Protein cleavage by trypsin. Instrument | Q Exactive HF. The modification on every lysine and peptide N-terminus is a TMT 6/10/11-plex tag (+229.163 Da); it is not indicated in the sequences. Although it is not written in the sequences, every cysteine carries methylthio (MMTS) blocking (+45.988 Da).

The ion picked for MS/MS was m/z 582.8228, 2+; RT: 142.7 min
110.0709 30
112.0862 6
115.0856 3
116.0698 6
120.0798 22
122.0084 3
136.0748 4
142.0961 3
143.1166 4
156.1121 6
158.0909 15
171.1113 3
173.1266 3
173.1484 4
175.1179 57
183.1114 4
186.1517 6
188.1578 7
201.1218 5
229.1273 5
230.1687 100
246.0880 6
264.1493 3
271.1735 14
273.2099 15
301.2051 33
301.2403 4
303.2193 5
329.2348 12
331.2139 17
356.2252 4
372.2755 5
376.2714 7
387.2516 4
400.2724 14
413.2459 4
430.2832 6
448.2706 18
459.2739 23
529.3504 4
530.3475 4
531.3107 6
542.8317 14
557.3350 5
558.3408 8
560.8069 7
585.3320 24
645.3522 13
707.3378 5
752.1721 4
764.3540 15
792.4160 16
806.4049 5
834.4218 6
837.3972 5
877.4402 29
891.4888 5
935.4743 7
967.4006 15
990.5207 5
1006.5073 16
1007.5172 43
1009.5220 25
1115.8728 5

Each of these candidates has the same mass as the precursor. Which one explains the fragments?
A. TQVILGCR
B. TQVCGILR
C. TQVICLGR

Choose B, TQVCGILR. In terms of matched b and y ions, the counts are 6 for A, 9 for B and 6 for C.

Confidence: very strong, 98%
Ions assigned:
112.0862 → R-NH3 immonium
158.0909 → y1-NH3
175.1179 → y1
230.1687 → tag ion
271.1735 → y2-NH3
303.2193 → a1
331.2139 → b1
459.2739 → b2
530.3475 → a3
558.3408 → b3
707.3378 → b4
764.3540 → b5
834.4218 → y7
877.4402 → b6
990.5207 → b7
Probably co-isolated: AVMNFVVR (2+), giving b2 400.2724, b3 531.3107, b4 645.3522, b5 792.4160, b6 891.4888